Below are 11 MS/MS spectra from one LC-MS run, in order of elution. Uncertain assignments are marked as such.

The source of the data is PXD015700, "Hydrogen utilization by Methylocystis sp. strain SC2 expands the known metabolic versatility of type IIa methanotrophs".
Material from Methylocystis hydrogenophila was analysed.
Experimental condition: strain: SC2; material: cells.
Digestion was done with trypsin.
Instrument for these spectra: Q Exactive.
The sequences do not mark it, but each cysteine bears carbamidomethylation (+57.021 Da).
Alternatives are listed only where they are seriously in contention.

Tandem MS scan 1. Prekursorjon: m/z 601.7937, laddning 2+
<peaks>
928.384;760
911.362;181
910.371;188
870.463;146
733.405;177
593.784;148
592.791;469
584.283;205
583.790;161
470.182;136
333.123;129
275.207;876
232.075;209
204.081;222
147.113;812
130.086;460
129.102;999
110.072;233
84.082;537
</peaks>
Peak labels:
147.113  y1 +K
275.207  y2 +K
733.405  y6
870.463  y7 +H
232.075  b2 +CA
333.123  b3 +T
470.182  b4 +H
928.384  b8
129.102  y1-H2O
130.086  y1-NH3
910.371  b8-H2O
204.081  a2
592.791  p-H2O++
84.082  imm(K-NH3)
110.072  imm(H)
Best match: CATHTELDKK [0.99]
Precursor error: -2.7 ppm
Share of listed intensity explained: 90%
Bond coverage: 5 of 9
Measured neutral mass: 1201.573 Da

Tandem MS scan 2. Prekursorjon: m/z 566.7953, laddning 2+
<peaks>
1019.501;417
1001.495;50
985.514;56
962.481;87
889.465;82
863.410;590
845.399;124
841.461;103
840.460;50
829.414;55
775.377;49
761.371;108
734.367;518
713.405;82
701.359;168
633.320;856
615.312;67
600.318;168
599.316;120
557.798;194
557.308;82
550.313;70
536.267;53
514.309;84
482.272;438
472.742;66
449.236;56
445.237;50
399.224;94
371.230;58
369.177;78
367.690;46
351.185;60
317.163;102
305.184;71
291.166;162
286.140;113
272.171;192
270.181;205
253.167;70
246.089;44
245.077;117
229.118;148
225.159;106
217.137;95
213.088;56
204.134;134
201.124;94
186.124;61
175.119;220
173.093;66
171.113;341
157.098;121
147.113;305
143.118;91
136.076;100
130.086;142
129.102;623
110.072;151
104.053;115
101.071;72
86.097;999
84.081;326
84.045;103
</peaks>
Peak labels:
147.113  y1 +K
305.184  y3 +SA
449.236  y5 +GS
536.267  y6 +S
633.320  y7 +P
317.163  y7++
734.367  y8 +T
367.690  y8++
863.410  y9 +E
962.481  y10 +V
1019.501  y11 +G
171.113  b2 +IG
270.181  b3 +V
399.224  b4 +E
129.102  y1-H2O
130.086  y1-NH3
201.124  y2-NH3
615.312  y7-H2O
845.399  y9-H2O
472.742  y10-H2O++
1001.495  y11-H2O
143.118  a2
371.230  a4
157.098  internal GV
229.118  internal VE
286.140  internal GVE
84.045  imm(E-H2O)
84.081  imm(K-NH3)
86.097  imm(L/I)
Best match: IGVETPSGSSAK [0.99]
Precursor error: -1.0 ppm
Share of listed intensity explained: 64%
Bond coverage: 9 of 11
Measured neutral mass: 1131.576 Da

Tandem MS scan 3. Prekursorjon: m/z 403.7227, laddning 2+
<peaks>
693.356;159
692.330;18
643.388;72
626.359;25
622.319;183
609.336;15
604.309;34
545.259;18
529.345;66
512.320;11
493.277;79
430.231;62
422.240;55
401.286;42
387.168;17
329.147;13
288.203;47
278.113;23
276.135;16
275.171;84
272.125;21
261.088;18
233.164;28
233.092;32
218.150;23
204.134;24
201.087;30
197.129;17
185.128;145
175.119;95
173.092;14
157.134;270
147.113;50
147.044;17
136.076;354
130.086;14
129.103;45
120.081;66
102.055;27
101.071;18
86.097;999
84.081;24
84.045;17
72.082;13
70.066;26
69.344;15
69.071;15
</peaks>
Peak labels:
147.113  y1 +K
218.150  y2 +A
275.171  y3 +G
422.240  y4 +F
493.277  y5 +A
622.319  y6 +E
693.356  y7 +A
185.128  b2 +LA
129.103  y1-H2O
130.086  y1-NH3
604.309  y6-H2O
157.134  a2
173.092  internal AE-CO
201.087  internal AE
272.125  internal AEA
276.135  internal AFG
84.045  imm(E-H2O)
84.081  imm(K-NH3)
86.097  imm(L/I)
102.055  imm(E)
120.081  imm(F)
Best match: LAEAFGAK [0.99]
Precursor error: -3.2 ppm
Share of listed intensity explained: 68%
Bond coverage: 7 of 7
Measured neutral mass: 805.431 Da

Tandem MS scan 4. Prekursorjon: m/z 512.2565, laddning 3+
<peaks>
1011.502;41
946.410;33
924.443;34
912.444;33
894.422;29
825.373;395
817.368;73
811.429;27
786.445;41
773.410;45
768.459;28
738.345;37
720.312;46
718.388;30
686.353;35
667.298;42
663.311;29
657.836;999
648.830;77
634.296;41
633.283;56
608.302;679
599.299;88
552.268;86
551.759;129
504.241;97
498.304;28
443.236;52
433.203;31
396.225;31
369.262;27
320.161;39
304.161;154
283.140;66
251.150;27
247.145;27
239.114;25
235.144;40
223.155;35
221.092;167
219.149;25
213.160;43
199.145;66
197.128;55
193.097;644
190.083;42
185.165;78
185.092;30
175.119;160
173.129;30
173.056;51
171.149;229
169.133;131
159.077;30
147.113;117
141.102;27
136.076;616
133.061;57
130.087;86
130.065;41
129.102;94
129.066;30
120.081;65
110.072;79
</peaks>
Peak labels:
175.119  y1 +R
304.161  y2 +E
433.203  y3 +E
504.241  y4 +A
633.283  y5 +E
720.312  y6 +S
817.368  y7 +P
946.410  y8 +E
551.759  y9++ +R
608.302  y10++ +L
657.836  y11++ +V
221.092  b2 +GY
320.161  b3 +V
718.388  b6 +LRE
599.299  y10-H2O++
648.830  y11-H2O++
193.097  a2
185.092  internal PS
185.165  internal VL-CO
213.160  internal VL
369.262  internal VLR
498.304  internal VLRE
136.076  imm(Y)
Best match: GYVLREPSEAEER [0.99]
Precursor error: +3.5 ppm
Share of listed intensity explained: 63%
Bond coverage: 11 of 12
Measured neutral mass: 1533.748 Da

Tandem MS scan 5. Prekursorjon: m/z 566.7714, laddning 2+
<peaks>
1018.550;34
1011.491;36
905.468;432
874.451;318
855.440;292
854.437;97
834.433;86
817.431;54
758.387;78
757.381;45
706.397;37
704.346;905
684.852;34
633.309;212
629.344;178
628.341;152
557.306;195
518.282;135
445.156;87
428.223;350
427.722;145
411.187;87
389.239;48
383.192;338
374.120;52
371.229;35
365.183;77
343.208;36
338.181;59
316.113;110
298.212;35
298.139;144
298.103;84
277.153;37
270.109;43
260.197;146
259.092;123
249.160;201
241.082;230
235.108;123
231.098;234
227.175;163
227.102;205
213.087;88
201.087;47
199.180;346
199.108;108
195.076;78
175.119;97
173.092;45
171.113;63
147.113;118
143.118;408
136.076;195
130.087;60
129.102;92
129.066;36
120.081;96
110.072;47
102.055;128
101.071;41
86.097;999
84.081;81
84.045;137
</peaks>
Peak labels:
147.113  y1 +K
260.197  y2 +I
389.239  y3 +E
518.282  y4 +E
633.309  y5 +D
704.346  y6 +A
817.431  y7 +I
874.451  y8 +G
259.092  b2 +EE
316.113  b3 +G
129.102  y1-H2O
130.087  y1-NH3
371.229  y3-H2O
241.082  b2-H2O
298.103  b3-H2O
411.187  b4-H2O
102.055  a1
231.098  a2
143.118  internal GI-CO
171.113  internal GI
374.120  internal DEE
445.156  internal ADEE
84.045  imm(E-H2O)
84.081  imm(K-NH3)
86.097  imm(L/I)
Best match: EEGIADEEIK [0.50]; EEGIADEELK [0.50]
I/L variants: identical fragment masses.
Measured neutral mass: 1131.528 Da
Probably mixed in: LYPEAPSPTR, 2+, precursor 565.80. Ions: y1 175.119, b2 277.153, y5 557.306, y6 628.341, y7 757.381, y8 854.437

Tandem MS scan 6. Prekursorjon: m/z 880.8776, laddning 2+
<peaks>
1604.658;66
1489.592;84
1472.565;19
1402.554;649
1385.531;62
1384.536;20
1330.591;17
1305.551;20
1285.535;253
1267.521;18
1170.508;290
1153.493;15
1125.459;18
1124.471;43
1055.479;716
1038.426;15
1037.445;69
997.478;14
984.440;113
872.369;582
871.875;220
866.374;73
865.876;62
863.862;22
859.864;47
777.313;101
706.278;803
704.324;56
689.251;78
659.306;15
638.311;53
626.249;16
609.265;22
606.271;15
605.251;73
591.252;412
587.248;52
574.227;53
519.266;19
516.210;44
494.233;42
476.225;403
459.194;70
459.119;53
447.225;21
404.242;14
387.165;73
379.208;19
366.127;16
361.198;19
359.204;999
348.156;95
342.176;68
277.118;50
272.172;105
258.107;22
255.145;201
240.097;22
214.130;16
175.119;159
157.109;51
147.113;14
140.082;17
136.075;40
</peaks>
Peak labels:
175.119  y1 +R
272.172  y2 +P
359.204  y3 +S
984.440  y8
1055.479  y9 +A
1170.508  y10 +D
1285.535  y11 +D
1604.658  y14 +GFD
214.130  b2 +RG
361.198  b3 +F
476.225  b4 +D
591.252  b5 +D
706.278  b6 +D
777.313  b7 +A
1124.471  b10 +PYS
1402.554  b12 +YD
1489.592  b13 +S
157.109  y1-H2O
255.145  y2-NH3
342.176  y3-NH3
1267.521  y11-H2O
459.194  b4-NH3
574.227  b5-NH3
689.251  b6-NH3
1384.536  b12-H2O
1385.531  b12-NH3
1472.565  b13-NH3
871.875  p-H2O++
872.369  p-NH3++
348.156  internal PYS
366.127  internal SYD
626.249  internal PYSYD
136.075  imm(Y)
Best match: RGFDDDAPYSYDSPR [0.99]
Precursor error: -1.8 ppm
Share of listed intensity explained: 87%
Bond coverage: 11 of 14
Measured neutral mass: 1759.741 Da

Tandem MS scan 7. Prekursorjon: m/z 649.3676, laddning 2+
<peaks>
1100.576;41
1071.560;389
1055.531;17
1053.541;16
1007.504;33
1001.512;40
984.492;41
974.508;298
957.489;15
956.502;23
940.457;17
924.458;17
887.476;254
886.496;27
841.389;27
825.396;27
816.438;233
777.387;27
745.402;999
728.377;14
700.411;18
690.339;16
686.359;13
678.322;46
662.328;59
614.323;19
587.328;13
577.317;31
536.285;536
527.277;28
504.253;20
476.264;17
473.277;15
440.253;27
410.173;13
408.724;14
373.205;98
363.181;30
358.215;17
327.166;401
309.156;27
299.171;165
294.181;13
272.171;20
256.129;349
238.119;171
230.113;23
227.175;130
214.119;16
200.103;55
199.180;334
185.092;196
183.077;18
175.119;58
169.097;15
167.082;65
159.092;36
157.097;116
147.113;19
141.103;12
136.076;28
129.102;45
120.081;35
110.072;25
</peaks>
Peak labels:
175.119  y1 +R
363.181  y3 +GM
476.264  y4 +L
577.317  y5 +T
745.402  y7 +PA
373.205  y7++
816.438  y8 +A
408.724  y8++
887.476  y9 +A
974.508  y10 +S
1071.560  y11 +P
536.285  y11++
227.175  b2 +LI
728.377  y7-NH3
956.502  y10-H2O
957.489  y10-NH3
1053.541  y11-H2O
527.277  y11-H2O++
199.180  a2
141.103  internal AP-CO
157.097  internal PS-CO
167.082  internal PS-H2O
169.097  internal AP
185.092  internal PS
230.113  internal SAA
238.119  internal PSA-H2O
256.129  internal PSA
327.166  internal PSAA
440.253  internal PATLG
Best match: LIPSAAPATLGMR [0.99]
Precursor error: -1.3 ppm
Share of listed intensity explained: 82%
Bond coverage: 9 of 12
Measured neutral mass: 1296.721 Da

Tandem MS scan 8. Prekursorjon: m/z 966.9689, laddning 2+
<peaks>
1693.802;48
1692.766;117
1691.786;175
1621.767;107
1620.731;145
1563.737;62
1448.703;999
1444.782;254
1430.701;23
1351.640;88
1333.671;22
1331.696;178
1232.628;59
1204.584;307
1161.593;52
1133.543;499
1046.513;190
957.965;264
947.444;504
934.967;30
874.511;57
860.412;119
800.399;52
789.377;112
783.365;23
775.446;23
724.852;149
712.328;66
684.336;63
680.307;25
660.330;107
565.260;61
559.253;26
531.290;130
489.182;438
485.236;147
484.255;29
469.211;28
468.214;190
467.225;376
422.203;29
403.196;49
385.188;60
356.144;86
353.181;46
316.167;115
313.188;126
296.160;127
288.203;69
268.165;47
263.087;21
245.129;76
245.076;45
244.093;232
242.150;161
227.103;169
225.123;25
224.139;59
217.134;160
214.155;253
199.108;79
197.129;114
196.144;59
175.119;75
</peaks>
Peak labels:
175.119  y1 +R
288.203  y2 +L
531.290  y5 +GGE
660.330  y6 +E
789.377  y7 +E
860.412  y8 +A
947.444  y9 +S
1046.513  y10 +V
1133.543  y11 +S
1204.584  y12 +A
1351.640  y13 +F
1448.703  y14 +P
724.852  y14++
1563.737  y15 +D
1691.786  y17 +AG
242.150  b2 +QL
313.188  b3 +A
485.236  b5 +GD
800.399  b8 +PFA
1430.701  y14-H2O
224.139  b2-H2O
225.123  b2-NH3
296.160  b3-NH3
353.181  b4-NH3
467.225  b5-H2O
468.214  b5-NH3
565.260  b6-NH3
712.328  b7-NH3
783.365  b8-NH3
214.155  a2
957.965  p-H2O++
217.134  internal PF-CO
244.093  internal AGD
245.129  internal PF
316.167  internal PFA
403.196  internal PFAS
Best match: QLAGDPFASVSAEEGGELR [0.99]
Precursor error: +0.4 ppm
Share of listed intensity explained: 72%
Bond coverage: 15 of 18
Measured neutral mass: 1931.923 Da

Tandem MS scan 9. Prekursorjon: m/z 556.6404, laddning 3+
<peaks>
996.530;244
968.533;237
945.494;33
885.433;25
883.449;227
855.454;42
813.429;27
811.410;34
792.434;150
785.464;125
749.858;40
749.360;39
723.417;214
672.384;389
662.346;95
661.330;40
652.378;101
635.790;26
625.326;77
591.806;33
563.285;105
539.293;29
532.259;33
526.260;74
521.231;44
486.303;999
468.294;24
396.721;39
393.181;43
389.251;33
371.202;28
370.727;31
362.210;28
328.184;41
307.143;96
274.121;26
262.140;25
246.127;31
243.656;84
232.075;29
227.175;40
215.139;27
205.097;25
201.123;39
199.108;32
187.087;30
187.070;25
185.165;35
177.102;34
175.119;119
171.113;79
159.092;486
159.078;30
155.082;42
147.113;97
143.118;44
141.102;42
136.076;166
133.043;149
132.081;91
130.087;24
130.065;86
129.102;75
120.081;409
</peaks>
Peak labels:
175.119  y1 +R
389.251  y3 +TL
486.303  y4 +P
243.656  y4++
672.384  y5 +W
785.464  y6 +L
945.494  y7 +C
371.202  b3 +VDR
539.293  b5 +PA
652.378  b6 +L
723.417  b7 +A
362.210  b7++
883.449  b8 +C
996.530  b9 +L
591.806  b10++ +W
468.294  y4-H2O
328.184  y5-NH3++
177.102  b3-H2O++
855.454  a8
968.533  a9
171.113  internal PT-CO
199.108  internal PT
215.139  internal TL
232.075  internal AC
246.127  internal CL-CO
274.121  internal CL
133.043  imm(C(cam))
159.092  imm(W)
Best match: VDRPALACLWPTLR [0.99]
Precursor error: +1.0 ppm
Share of listed intensity explained: 63%
Bond coverage: 9 of 13
Measured neutral mass: 1666.899 Da

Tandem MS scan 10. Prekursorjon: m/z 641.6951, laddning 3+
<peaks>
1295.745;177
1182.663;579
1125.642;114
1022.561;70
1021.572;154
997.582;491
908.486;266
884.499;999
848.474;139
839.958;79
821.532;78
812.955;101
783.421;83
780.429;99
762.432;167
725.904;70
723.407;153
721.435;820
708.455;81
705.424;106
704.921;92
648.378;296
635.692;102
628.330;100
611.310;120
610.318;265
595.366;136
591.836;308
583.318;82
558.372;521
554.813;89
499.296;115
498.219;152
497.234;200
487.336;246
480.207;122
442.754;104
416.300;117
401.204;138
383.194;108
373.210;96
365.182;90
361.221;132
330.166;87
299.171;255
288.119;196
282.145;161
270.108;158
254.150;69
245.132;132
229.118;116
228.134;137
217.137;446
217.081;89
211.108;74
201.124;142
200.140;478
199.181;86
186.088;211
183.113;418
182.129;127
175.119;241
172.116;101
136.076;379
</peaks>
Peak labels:
175.119  y1 +R
416.300  y3 +LK
487.336  y4 +A
558.372  y5 +A
721.435  y6 +Y
361.221  y6++
884.499  y7 +Y
442.754  y7++
997.582  y8 +L
499.296  y8++
1125.642  y9 +Q
1182.663  y10 +G
591.836  y10++
1295.745  y11 +L
648.378  y11++
704.921  y12++ +I
762.432  y13++ +D
812.955  y14++ +T
848.474  y15++ +A
228.134  b2 +QV
299.171  b3 +A
628.330  b6 +TDI
554.813  y9-NH3++
583.318  y10-NH3++
839.958  y15-NH3++
211.108  b2-NH3
282.145  b3-NH3
383.194  b4-NH3
497.234  b5-H2O
498.219  b5-NH3
610.318  b6-H2O
611.310  b6-NH3
723.407  b7-H2O
780.429  b8-H2O
908.486  b9-H2O
1021.572  b10-H2O
1022.561  b10-NH3
200.140  a2
635.692  p-H2O+++
186.088  internal GQ
201.124  internal DI-CO
217.081  internal TD
229.118  internal DI
270.108  internal ATD-H2O
288.119  internal ATD
330.166  internal TDI
401.204  internal ATDI
136.076  imm(Y)
705.424  y12++ M+1
Best match: QVATDILGQLYYAALKR [0.99]
Precursor error: +0.5 ppm
Share of listed intensity explained: 83%
Bond coverage: 14 of 16
Measured neutral mass: 1922.063 Da

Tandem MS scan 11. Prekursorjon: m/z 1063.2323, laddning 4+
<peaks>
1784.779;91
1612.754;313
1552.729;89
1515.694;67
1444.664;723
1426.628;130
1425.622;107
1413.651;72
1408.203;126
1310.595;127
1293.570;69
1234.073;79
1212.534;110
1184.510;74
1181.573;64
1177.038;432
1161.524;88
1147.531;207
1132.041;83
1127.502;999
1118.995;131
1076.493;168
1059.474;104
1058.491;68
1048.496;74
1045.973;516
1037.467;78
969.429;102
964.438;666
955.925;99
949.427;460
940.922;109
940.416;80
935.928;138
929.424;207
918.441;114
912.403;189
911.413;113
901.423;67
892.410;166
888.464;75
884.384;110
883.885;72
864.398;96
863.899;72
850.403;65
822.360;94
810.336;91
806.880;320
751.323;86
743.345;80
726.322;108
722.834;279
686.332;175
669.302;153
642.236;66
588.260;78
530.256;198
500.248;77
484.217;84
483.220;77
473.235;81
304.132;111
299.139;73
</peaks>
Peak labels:
530.256  y5
918.441  y8 +TMR
1161.524  y10 +NE
1444.664  y12 +PW
722.834  y12++
1515.694  y13 +A
1612.754  y14 +P
806.880  y14++
863.899  y15++ +N
892.410  y16++ +G
935.928  y17++ +S
964.438  y18++ +G
1045.973  y19++ +Y
1127.502  y20++ +Y
1177.038  y21++ +V
500.248  b6
686.332  b7 +W
743.345  b8 +G
929.424  b9 +W
1076.493  b10 +F
1147.531  b11 +A
1310.595  b12 +Y
1425.622  b13 +D
1784.779  b17
901.423  y8-NH3
955.925  y18-NH3++
1037.467  y19-NH3++
1118.995  y20-NH3++
483.220  b6-NH3
669.302  b7-NH3
726.322  b8-NH3
911.413  b9-H2O
912.403  b9-NH3
1058.491  b10-H2O
1059.474  b10-NH3
1293.570  b12-NH3
1048.496  a10
864.398  y15++ M+1
1426.628  b13 M+1
Best match: IGGGTNWGWFAYDSGTNLVYYGSGNPAPWNETMRPGDNK [0.99]
Precursor error: -0.6 ppm
Share of listed intensity explained: 76%
Bond coverage: 22 of 38
Measured neutral mass: 4248.900 Da